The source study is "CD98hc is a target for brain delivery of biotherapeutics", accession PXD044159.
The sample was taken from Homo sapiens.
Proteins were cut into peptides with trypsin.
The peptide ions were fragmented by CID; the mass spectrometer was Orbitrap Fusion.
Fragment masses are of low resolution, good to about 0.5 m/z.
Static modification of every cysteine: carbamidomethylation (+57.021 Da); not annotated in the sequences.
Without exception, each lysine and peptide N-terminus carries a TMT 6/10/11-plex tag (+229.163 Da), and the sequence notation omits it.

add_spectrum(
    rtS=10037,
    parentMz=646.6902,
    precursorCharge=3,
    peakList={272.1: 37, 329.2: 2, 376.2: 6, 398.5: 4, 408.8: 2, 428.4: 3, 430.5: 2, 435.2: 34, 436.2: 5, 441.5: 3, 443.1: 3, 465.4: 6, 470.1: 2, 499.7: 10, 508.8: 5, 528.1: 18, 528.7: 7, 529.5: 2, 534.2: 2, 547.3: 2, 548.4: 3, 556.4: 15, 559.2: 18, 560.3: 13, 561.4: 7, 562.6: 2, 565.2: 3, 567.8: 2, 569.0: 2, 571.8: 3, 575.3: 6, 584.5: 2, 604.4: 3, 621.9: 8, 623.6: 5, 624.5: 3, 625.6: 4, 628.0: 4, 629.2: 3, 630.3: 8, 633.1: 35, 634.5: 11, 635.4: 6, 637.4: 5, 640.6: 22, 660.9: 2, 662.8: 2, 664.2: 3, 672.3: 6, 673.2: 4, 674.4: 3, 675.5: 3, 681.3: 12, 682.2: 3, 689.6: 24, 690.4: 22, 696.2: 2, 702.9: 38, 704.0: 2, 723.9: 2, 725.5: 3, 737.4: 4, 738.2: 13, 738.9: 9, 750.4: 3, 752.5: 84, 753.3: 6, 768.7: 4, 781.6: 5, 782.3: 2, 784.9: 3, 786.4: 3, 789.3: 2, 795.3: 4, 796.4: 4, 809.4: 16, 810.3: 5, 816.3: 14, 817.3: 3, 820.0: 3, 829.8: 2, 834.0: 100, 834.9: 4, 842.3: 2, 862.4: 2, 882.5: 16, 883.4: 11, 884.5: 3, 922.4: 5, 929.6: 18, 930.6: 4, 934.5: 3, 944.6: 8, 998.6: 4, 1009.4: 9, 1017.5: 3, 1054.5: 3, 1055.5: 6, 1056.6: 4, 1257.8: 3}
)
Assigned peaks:
- 272.1: y2
- 435.2: y3
- 534.2: y4
- 681.3: y5
- 809.4: y6
- 922.4: y7
- 1009.4: y8
- 816.3: b6
- 929.6: b7
- 702.9: b11++
- 752.5: b12++
- 834.0: b13++
- 882.5: b14++
- 664.2: y5-NH3
- 499.7: b8-H2O++
- 556.4: b9-H2O++
- 640.6: prec-H2O+++
- 436.2: y3 13C
- 682.2: y5 13C
- 810.3: y6 13C
- 817.3: b6 13C
- 930.6: b7 13C
Leading candidate: SLSDALISLQM(ox)VYPR
Probability: 0.99
Competing matches: none
Mods: oxidation on M11; Formula: C83[13C]4H145N20[15N]O26S; Calculated mass: 1937.0495 Da; Precursor error: -0.4 ppm; Matched intensity: 52%; Residues the ladder does not order: S1-L6